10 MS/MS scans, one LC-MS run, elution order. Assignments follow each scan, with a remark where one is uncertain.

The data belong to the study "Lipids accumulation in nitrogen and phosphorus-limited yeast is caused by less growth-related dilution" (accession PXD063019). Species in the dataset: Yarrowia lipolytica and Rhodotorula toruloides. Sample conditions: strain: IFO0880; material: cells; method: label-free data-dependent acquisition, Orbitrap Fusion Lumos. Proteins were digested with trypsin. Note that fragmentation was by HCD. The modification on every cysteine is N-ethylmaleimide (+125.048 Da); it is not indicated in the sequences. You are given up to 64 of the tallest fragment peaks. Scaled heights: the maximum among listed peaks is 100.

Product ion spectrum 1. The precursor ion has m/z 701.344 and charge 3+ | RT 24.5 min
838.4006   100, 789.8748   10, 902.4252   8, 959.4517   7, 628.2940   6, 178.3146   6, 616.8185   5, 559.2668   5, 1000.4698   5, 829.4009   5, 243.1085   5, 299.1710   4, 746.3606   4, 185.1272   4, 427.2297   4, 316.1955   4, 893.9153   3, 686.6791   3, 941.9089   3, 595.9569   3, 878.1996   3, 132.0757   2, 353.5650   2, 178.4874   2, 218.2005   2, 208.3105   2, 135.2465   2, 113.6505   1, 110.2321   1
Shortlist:
  LANQPSGSDTNGRPSSSALSR (confidence 0.90)
Assigned peaks: {"y12++": 616.8185, "y15++": 746.3606, "y16++": 789.8748, "y17++": 838.4006, "y18++": 902.4252, "y19++": 959.4517, "b2": 185.1272, "b3": 299.1710, "b4": 427.2297, "y17-H2O++": 829.4009, "y18-NH3++": 893.9153, "internal NQ": 243.1085}

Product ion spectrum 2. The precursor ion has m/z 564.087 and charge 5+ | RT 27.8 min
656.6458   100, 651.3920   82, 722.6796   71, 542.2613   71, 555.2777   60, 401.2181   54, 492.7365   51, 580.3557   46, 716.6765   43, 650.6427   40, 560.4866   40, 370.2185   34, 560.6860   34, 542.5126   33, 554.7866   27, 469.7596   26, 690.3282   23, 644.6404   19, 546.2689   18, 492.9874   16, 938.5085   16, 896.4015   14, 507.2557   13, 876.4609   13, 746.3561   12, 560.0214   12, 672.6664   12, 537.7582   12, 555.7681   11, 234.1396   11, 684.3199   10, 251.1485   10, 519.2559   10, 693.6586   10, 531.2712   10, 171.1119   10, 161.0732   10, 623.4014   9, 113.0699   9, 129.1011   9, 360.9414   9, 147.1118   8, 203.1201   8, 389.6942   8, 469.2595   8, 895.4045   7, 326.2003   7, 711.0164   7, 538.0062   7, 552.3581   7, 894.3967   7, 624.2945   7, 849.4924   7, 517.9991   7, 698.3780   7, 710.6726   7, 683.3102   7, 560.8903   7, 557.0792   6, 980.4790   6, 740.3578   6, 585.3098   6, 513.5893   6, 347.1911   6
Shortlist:
  NRVPLAPTPAEDDRDRPDSRPAQSR (confidence 0.90)
Assigned peaks: {"y7++": 401.2181, "y9++": 507.2557, "y10++": 585.3098, "y13+++": 519.2559, "y16+++": 624.2945, "y17+++": 656.6458, "y18+++": 690.3282, "y19+++": 722.6796, "y20+++": 746.3561, "b3": 370.2185, "b4++": 234.1396, "b5": 580.3557, "b6": 651.3920, "b6++": 326.2003, "b8": 849.4924, "b18+++": 672.6664, "a5": 552.3581, "a6": 623.4014, "precursor-H2O^5": 560.4866, "precursor-NH3^5": 560.6860, "precursor-NH3^5 isotope": 560.8903}

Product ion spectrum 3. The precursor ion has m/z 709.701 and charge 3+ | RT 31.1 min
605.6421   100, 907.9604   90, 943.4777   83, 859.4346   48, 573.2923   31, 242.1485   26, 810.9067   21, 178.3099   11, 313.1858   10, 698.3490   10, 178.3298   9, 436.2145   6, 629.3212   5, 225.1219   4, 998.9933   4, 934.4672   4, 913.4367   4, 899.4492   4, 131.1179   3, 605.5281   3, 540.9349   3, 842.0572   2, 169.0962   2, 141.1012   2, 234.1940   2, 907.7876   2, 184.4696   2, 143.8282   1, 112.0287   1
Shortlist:
  IQAPPPQPSAARPPPADSSSR (confidence 0.90)
Assigned peaks: {"y4": 436.2145, "y9": 913.4367, "y14++": 698.3490, "y16++": 810.9067, "y17++": 859.4346, "y18++": 907.9604, "y18+++": 605.6421, "y19++": 943.4777, "y19+++": 629.3212, "b2": 242.1485, "b3": 313.1858, "y19-H2O++": 934.4672, "y20-NH3++": 998.9933, "b2-NH3": 225.1219, "internal AP-CO": 141.1012, "internal AP": 169.0962}

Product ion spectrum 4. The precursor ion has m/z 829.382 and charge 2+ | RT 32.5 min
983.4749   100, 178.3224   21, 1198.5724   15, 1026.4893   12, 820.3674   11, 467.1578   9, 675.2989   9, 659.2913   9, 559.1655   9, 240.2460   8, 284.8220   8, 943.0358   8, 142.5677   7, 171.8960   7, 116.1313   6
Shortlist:
  VGTSDSQPVQCGQAR (confidence 0.60)
Assigned peaks: {"y5": 659.2913, "y8": 983.4749, "y10": 1198.5724, "b7": 675.2989, "precursor-H2O++": 820.3674}

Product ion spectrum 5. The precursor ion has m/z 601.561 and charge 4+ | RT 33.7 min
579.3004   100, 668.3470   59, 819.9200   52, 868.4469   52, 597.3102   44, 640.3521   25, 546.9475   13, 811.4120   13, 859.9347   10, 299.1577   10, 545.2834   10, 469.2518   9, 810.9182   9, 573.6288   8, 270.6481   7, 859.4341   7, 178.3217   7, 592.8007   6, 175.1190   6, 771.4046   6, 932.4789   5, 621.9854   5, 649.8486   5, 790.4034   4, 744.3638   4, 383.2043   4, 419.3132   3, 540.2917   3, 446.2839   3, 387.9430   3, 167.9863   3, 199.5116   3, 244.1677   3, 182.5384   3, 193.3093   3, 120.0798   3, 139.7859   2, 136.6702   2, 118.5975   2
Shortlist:
  RAPSGAGAPPQDEYDRLPPRPR (confidence 0.90)
Assigned peaks: {"y1": 175.1190, "y7++": 446.2839, "y10++": 649.8486, "y13++": 819.9200, "y13+++": 546.9475, "y14++": 868.4469, "y14+++": 579.3004, "y16++": 932.4789, "y16+++": 621.9854, "b5": 469.2518, "b6": 540.2917, "b6++": 270.6481, "b7": 597.3102, "b7++": 299.1577, "b8": 668.3470, "b9++": 383.2043, "y13-H2O++": 810.9182, "y13-NH3++": 811.4120, "y14-H2O++": 859.4341, "y14-NH3++": 859.9347, "a8": 640.3521}

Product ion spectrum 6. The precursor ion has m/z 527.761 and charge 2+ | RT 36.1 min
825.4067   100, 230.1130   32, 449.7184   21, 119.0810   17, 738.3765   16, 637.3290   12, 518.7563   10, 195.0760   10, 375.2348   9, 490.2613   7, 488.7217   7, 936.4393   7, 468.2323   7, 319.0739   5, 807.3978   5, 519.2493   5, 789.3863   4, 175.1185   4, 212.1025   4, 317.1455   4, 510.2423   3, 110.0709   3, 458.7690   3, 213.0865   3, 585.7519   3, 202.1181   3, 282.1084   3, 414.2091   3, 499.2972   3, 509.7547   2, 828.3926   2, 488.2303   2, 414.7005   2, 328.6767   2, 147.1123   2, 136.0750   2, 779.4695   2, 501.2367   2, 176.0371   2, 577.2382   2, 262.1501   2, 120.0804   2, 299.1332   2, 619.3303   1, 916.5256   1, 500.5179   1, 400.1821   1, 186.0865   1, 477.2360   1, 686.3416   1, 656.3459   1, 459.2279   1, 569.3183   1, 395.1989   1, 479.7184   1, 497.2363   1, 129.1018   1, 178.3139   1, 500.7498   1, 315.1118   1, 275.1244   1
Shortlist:
  TQSTFDSLR (confidence 0.99)
Assigned peaks: {"y1": 175.1185, "y3": 375.2348, "y4": 490.2613, "y5": 637.3290, "y6": 738.3765, "y7": 825.4067, "y8++": 477.2360, "b2": 230.1130, "b3": 317.1455, "y7-H2O": 807.3978, "y8-NH3": 936.4393, "y8-H2O++": 468.2323, "b2-H2O": 212.1025, "b2-NH3": 213.0865, "b3-H2O": 299.1332, "b4-H2O": 400.1821, "a2": 202.1181, "precursor-H2O++": 518.7563, "precursor-NH3++": 519.2493, "immonium F": 120.0804}

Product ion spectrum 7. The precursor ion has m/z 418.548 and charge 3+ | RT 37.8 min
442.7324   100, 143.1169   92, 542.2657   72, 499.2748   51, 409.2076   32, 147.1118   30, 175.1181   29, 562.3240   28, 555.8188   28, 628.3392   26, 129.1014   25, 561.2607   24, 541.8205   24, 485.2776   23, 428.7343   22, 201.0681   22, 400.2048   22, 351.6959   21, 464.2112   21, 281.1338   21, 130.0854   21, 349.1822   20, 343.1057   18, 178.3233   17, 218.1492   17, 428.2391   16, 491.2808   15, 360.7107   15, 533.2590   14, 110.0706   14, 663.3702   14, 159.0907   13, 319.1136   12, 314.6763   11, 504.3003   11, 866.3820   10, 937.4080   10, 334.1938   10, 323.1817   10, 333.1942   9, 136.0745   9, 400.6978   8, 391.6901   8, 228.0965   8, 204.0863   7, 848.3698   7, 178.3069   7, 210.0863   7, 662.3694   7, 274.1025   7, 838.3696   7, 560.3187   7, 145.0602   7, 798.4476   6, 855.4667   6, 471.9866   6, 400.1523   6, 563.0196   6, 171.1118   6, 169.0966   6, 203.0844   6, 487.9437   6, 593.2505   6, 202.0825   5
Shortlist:
  GLCGGIHSSVAK (confidence 0.99)
Assigned peaks: {"y1": 147.1118, "y2": 218.1492, "y5": 491.2808, "y6": 628.3392, "y6++": 314.6763, "y8": 798.4476, "y9": 855.4667, "y9++": 428.2391, "y10++": 542.2657, "b2": 171.1118, "b9": 937.4080, "y1-H2O": 129.1014, "y1-NH3": 130.0854, "y10-H2O++": 533.2590, "a2": 143.1169, "internal CGG": 343.1057, "immonium H": 110.0706}

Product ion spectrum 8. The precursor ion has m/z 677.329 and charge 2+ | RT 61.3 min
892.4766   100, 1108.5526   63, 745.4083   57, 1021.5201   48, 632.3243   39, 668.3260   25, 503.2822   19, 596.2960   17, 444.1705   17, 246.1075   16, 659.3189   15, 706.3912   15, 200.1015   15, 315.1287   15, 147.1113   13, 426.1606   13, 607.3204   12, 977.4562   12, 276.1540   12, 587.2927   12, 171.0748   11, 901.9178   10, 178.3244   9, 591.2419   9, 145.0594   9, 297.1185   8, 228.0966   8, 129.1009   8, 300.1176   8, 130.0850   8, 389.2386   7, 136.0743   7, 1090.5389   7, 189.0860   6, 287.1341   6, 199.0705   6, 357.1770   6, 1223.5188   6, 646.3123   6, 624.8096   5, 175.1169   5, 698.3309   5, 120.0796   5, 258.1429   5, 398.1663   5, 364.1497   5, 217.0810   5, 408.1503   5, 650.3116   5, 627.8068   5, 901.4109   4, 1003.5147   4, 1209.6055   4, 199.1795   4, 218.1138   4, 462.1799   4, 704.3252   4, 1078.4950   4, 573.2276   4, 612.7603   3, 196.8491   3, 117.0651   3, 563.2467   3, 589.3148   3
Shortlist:
  SGTSEFLENLEK (confidence 0.99)
Assigned peaks: {"y1": 147.1113, "y2": 276.1540, "y3": 389.2386, "y4": 503.2822, "y5": 632.3243, "y6": 745.4083, "y7": 892.4766, "y8": 1021.5201, "y9": 1108.5526, "y10": 1209.6055, "b2": 145.0594, "b3": 246.1075, "b5": 462.1799, "b10": 1078.4950, "y1-H2O": 129.1009, "y1-NH3": 130.0850, "y2-H2O": 258.1429, "y8-H2O": 1003.5147, "y9-H2O": 1090.5389, "y10-H2O++": 596.2960, "y11-H2O++": 624.8096, "b3-H2O": 228.0966, "b4-H2O": 315.1287, "b5-H2O": 444.1705, "b6-H2O": 591.2419, "b7-H2O": 704.3252, "a2": 117.0651, "a3": 218.1138, "precursor-H2O++": 668.3260, "internal TS-H2O": 171.0748, "internal TS": 189.0860, "internal SE-H2O": 199.0705, "internal SE": 217.0810, "internal LEN": 357.1770, "internal SEF": 364.1497, "immonium F": 120.0796}

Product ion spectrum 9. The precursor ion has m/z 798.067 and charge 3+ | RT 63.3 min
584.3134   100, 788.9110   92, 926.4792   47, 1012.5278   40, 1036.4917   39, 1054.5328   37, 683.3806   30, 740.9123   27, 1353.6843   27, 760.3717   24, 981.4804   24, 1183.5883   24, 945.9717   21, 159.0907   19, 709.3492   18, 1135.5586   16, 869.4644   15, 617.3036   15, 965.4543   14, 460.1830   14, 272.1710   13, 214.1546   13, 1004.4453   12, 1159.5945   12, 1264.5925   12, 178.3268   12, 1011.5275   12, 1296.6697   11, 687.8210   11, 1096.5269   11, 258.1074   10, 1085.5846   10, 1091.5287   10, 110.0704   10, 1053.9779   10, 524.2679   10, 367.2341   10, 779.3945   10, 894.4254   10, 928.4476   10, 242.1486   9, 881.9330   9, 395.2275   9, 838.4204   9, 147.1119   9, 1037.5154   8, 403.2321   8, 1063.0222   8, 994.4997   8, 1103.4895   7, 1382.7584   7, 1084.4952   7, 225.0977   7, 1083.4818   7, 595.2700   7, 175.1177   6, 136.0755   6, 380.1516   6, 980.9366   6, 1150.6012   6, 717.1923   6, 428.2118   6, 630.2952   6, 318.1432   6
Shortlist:
  LPGYAGASPNPAHFPDQTPDVLK (confidence 0.99)
Assigned peaks: {"y1": 147.1119, "y9": 1012.5278, "y10": 1159.5945, "y11": 1296.6697, "y15++": 838.4204, "y16++": 881.9330, "y18++": 945.9717, "y19++": 981.4804, "y20++": 1063.0222, "y21++": 1091.5287, "y22+++": 760.3717, "b10": 928.4476, "b12": 1096.5269, "b13++": 617.3036, "immonium H": 110.0704, "immonium Y": 136.0755}

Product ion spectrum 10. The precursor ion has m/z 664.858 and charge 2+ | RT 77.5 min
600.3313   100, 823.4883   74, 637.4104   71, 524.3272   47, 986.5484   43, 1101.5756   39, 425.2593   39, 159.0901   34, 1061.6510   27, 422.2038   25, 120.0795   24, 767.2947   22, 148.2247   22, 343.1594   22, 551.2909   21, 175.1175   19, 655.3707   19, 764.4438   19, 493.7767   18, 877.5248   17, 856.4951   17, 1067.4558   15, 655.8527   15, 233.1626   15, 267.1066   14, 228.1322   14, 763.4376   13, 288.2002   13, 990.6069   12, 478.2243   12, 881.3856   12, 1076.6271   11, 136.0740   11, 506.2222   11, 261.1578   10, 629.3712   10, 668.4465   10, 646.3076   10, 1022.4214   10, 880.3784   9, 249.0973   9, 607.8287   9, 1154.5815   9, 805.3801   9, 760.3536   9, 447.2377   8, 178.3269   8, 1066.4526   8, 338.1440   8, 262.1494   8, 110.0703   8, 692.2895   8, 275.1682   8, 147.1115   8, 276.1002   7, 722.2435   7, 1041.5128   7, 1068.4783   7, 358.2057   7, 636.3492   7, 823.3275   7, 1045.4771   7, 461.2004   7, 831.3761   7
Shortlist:
  GGLDYWLVHLR (confidence 0.99)
Assigned peaks: {"y1": 175.1175, "y2": 288.2002, "y3": 425.2593, "y4": 524.3272, "y5": 637.4104, "y6": 823.4883, "y7": 986.5484, "y7++": 493.7767, "y8": 1101.5756, "y8++": 551.2909, "y9++": 607.8287, "y10++": 636.3492, "b3": 228.1322, "b4": 343.1594, "b5": 506.2222, "b6": 692.2895, "b7": 805.3801, "b9": 1041.5128, "b10": 1154.5815, "a5": 478.2243, "precursor-H2O++": 655.8527, "immonium H": 110.0703, "immonium Y": 136.0740, "immonium W": 159.0901}